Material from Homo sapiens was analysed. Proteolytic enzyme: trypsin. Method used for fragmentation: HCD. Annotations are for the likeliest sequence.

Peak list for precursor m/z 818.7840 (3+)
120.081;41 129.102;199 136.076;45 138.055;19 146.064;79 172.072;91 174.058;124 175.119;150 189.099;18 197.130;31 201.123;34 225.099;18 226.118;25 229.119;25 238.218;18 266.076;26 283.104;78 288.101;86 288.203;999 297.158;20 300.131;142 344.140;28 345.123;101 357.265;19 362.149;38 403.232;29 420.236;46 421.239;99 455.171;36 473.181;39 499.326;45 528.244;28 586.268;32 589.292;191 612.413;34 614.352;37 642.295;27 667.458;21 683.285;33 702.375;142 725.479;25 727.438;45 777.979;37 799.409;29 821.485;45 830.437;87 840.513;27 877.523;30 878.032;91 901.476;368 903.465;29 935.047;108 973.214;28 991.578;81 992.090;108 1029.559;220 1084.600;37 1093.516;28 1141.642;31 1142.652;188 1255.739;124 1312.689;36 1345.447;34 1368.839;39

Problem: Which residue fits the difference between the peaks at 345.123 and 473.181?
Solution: The gap equals 128.058 and corresponds to glutamine (Q), which has a residue mass of 128.059.

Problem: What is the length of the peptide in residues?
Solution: Residue count: 22.

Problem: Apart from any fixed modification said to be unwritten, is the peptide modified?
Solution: Yes; acetylation on the N-terminus.

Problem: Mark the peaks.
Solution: 146.064 -> a1, 172.072 -> int. NG, 174.058 -> b1, 175.119 -> y1, 201.123 -> int. LS, 229.119 -> int. LD, 288.101 -> b2, 288.203 -> y2, 300.131 -> int. NGQ, 345.123 -> b3, 403.232 -> y3, 455.171 -> b4-H2O, 473.181 -> b4, 586.268 -> b5, 589.292 -> y5, 683.285 -> b6-H2O, 702.375 -> y6, 830.437 -> y7, 877.523 -> y16++, 901.476 -> y8, 935.047 -> y17++, 991.578 -> y18++, 1029.559 -> y9, 1142.652 -> y10, 1255.739 -> y11, 1312.689 -> b12, 1368.839 -> y12

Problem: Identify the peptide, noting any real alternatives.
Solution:
1) (+42.01)-MNGQLDLSGKLIIKAQLGEDIR (near certain, 99%)